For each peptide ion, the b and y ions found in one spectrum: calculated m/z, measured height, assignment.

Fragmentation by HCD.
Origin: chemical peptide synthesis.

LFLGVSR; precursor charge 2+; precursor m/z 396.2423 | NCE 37
[175.119, 31.0] "y1"
[261.160, 19.0] "b2"
[262.151, 8.0] "y2"
[361.219, 6.0] "y3"
[418.241, 70.0] "y4"
[531.325, 100.0] "y5"
[678.393, 27.0] "y6"

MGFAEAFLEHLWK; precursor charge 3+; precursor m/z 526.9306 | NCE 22
[147.113, 2.0] "y1"
[189.069, 10.0] "b2"
[333.192, 2.0] "y2"
[336.138, 6.0] "b3"
[413.235, 4.0] "y6^2"
[486.769, 2.0] "y7^2"
[522.287, 5.0] "y8^2"
[583.335, 2.0] "y4"
[586.809, 9.0] "y9^2"
[622.327, 23.0] "y10^2"
[695.861, 28.0] "y11^2"
[712.378, 3.0] "y5"
[724.372, 100.0] "y12^2"
[825.462, 3.0] "y6"
[972.530, 3.0] "y7"
[1043.567, 2.0] "y8"

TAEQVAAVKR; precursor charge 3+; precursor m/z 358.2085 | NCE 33
[173.092, 29.0] "b2"
[175.119, 91.0] "y1"
[237.163, 10.0] "y4^2"
[272.682, 12.0] "y5^2"
[303.214, 20.0] "y2"
[402.282, 21.0] "y3"
[473.319, 49.0] "y4"
[544.357, 100.0] "y5"
[643.425, 51.0] "y6"
[771.484, 15.0] "y7"

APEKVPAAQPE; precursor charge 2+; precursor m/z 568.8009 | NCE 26
[148.060, 1.0] "y1"
[169.097, 1.0] "b2"
[245.113, 100.0] "y2"
[373.172, 1.0] "y3"
[426.235, 2.0] "b4"
[446.748, 7.0] "b9^2"
[495.274, 1.0] "b10^2"
[525.303, 7.0] "b5"
[533.282, 4.0] "y10^2"
[612.299, 3.0] "y6"
[693.393, 1.0] "b7"
[764.430, 3.0] "b8"
[892.489, 37.0] "b9"

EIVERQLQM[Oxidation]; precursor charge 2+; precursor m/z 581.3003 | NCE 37
[166.053, 100.0] "y1"
[243.134, 40.8] "b2"
[294.112, 14.5] "y2"
[342.202, 3.9] "b3"
[471.245, 2.6] "b4"
[627.346, 64.5] "b5"
[691.356, 21.1] "y5"
[755.405, 30.3] "b6"
[820.398, 43.4] "y6"
[868.489, 26.3] "b7"
[919.467, 67.1] "y7"
[996.547, 23.7] "b8"

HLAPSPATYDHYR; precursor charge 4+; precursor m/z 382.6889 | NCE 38
[175.119, 32.0] "y1"
[210.124, 3.0] "b4^2"
[238.124, 14.0] "y3^2"
[251.150, 97.0] "b2"
[295.638, 5.0] "y4^2"
[322.187, 100.0] "b3"
[338.182, 24.0] "y2"
[377.169, 9.0] "y5^2"
[427.693, 6.0] "y6^2"
[463.212, 2.0] "y7^2"
[475.241, 72.0] "y3"
[506.272, 6.0] "b5"
[590.268, 30.0] "y4"
[753.331, 19.0] "y5"
[854.379, 15.0] "y6"
[925.416, 11.0] "y7"

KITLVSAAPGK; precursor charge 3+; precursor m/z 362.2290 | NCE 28
[147.113, 9.0] "y1"
[151.097, 4.0] "y3^2"
[186.616, 2.0] "y4^2"
[204.134, 15.0] "y2"
[242.186, 4.0] "b2"
[265.650, 3.0] "y6^2"
[301.187, 100.0] "y3"
[343.234, 6.0] "b3"
[372.224, 33.0] "y4"
[443.261, 14.0] "y5"
[456.318, 49.0] "b4"
[530.293, 43.0] "y6"
[555.386, 9.0] "b5"
[629.362, 2.0] "y7"
[642.419, 3.0] "b6"
[713.456, 3.0] "b7"

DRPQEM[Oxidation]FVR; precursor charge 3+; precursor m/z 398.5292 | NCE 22
[175.119, 28.1] "y1"
[249.127, 7.0] "b4^2"
[272.135, 29.8] "b2"
[274.187, 24.6] "y2"
[284.649, 14.0] "y4^2"
[313.648, 10.5] "b5^2"
[349.171, 3.5] "y5^2"
[369.188, 5.3] "b3"
[387.166, 12.3] "b6^2"
[421.256, 100.0] "y3"
[460.700, 1.8] "b7^2"
[461.726, 15.8] "y7^2"
[497.247, 38.6] "b4"
[539.777, 3.5] "y8^2"
[568.291, 31.6] "y4"
[626.289, 29.8] "b5"
[697.334, 10.5] "y5"
[773.325, 5.3] "b6"

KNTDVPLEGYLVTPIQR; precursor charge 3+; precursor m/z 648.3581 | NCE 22
[175.119, 3.0] "y1"
[257.161, 12.0] "y4^2"
[303.178, 2.0] "y2"
[307.685, 9.0] "y5^2"
[328.174, 5.0] "b6^2"
[357.219, 5.0] "y6^2"
[384.716, 1.0] "b7^2"
[413.761, 7.0] "y7^2"
[416.262, 1.0] "y3"
[449.237, 4.0] "b8^2"
[459.220, 1.0] "b4"
[477.748, 12.0] "b9^2"
[495.293, 3.0] "y8^2"
[513.314, 65.0] "y4"
[558.288, 34.0] "b5"
[559.280, 43.0] "b10^2"
[588.325, 1.0] "y10^2"
[614.362, 100.0] "y5"
[615.822, 49.0] "b11^2"
[655.341, 2.0] "b6"
[665.356, 18.0] "b12^2"
[693.393, 9.0] "y12^2"
[713.430, 88.0] "y6"
[715.880, 15.0] "b13^2"
[768.425, 7.0] "b7"
[826.515, 27.0] "y7"
[897.468, 9.0] "b8"
[954.489, 22.0] "b9"
[989.578, 2.0] "y8"
[1046.599, 5.0] "y9"
[1117.552, 27.0] "b10"
[1230.636, 11.0] "b11"
[1329.705, 3.0] "b12"
[1430.753, 1.0] "b13"

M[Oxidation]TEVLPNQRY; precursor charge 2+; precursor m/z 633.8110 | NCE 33
[182.081, 3.0] "y1"
[249.090, 32.0] "b2"
[338.182, 2.0] "y2"
[339.172, 3.0] "y5^2"
[378.133, 22.0] "b3"
[466.241, 3.0] "y3"
[477.201, 12.0] "b4"
[580.284, 3.0] "y4"
[677.337, 100.0] "y5"
[790.421, 43.0] "y6"
[889.489, 31.0] "y7"
[1018.532, 20.0] "y8"
[1119.579, 5.0] "y9"

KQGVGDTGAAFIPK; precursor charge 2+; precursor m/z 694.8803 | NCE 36
[147.113, 20.0] "y1"
[244.166, 100.0] "y2"
[257.161, 5.0] "b2"
[357.250, 5.0] "y3"
[407.706, 1.0] "b9^2"
[413.251, 2.0] "b4"
[443.225, 1.0] "b10^2"
[504.318, 1.0] "y4"
[585.299, 6.0] "b6"
[686.347, 4.0] "b7"
[743.368, 4.0] "b8"
[804.461, 3.0] "y8"
[814.405, 10.0] "b9"
[885.442, 27.0] "b10"
[976.510, 4.0] "y10"
[1032.511, 25.0] "b11"
[1132.600, 5.0] "y12"
[1145.595, 9.0] "b12"

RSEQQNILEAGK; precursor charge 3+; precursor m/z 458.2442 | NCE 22
[147.113, 2.0] "y1"
[204.134, 5.0] "y2"
[244.140, 7.0] "b2"
[251.124, 7.0] "b4^2"
[259.153, 5.0] "y5^2"
[275.171, 14.0] "y3"
[315.154, 9.0] "b5^2"
[315.695, 3.0] "y6^2"
[372.175, 33.0] "b6^2"
[372.716, 1.0] "y7^2"
[373.183, 13.0] "b3"
[404.214, 36.0] "y4"
[428.717, 17.0] "b7^2"
[436.745, 3.0] "y8^2"
[485.259, 1.0] "b8^2"
[501.242, 27.0] "b4"
[517.298, 100.0] "y5"
[629.300, 18.0] "b5"
[630.382, 20.0] "y6"
[743.343, 41.0] "b6"
[744.425, 18.0] "y7"
[856.427, 7.0] "b7"
[872.484, 2.0] "y8"